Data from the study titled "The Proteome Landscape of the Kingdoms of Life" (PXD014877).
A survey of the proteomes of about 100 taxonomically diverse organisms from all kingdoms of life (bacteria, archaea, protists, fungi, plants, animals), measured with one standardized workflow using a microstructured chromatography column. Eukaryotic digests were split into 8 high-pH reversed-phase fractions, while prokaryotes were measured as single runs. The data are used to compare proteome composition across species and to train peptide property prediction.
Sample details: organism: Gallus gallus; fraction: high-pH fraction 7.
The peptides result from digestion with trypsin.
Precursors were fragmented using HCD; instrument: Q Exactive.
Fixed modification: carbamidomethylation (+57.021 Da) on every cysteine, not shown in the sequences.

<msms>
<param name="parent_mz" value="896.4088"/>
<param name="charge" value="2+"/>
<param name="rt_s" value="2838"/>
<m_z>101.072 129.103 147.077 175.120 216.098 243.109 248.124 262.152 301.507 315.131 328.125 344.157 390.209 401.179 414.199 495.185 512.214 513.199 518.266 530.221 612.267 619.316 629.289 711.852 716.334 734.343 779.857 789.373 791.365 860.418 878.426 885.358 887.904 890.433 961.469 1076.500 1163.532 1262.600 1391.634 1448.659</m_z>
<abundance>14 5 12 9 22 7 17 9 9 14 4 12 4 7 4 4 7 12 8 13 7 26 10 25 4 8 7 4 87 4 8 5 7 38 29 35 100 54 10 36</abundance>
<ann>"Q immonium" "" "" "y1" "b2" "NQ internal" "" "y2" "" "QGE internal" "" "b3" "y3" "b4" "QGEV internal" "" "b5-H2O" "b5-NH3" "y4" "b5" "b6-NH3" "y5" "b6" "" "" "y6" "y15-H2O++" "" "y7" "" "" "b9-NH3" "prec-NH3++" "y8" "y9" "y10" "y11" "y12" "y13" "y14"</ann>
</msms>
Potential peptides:
#1 TNQGEVSDAVGDTQQSR (high)
PTMs: none
Elemental formula: C69H114N24O32
Precursor mass error: -0.0 ppm
Cleavages seen: 15 of 16
From protein: Leucine zipper protein 1 (LUZP1, A0A8V0YPS1)
Residues: 557-573
Observed mass: 1790.803 Da